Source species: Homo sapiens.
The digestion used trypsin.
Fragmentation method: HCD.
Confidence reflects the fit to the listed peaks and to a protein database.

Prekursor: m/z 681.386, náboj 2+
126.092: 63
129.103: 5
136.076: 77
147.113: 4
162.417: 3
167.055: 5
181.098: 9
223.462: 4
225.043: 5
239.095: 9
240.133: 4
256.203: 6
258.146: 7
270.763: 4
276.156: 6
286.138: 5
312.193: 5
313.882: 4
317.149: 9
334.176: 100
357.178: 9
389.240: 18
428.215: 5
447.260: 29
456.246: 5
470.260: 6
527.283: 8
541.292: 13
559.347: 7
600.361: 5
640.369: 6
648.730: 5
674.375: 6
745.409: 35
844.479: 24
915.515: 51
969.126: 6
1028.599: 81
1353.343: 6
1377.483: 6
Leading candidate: [Acetyl]-YKLAVADAVIEK - good, 95%
Mods: acetylation on the N-terminus
Formula: C63H104N14O19
Matched intensity: 71%
Stretches of unproven order: Y1-K2, A8-V9
Fragment ions: y1 147.113, y2 276.156, y3 389.240, y5 559.347, y6 674.375, y7 745.409, y8 844.479, y9 915.515, y10 1028.599, b2 334.176, b3 447.260, y1-H2O 129.103, y2-H2O 258.146, b2-NH3 317.149, int(VAD) 286.138, int(AVAD) 357.178, immonium Y 136.076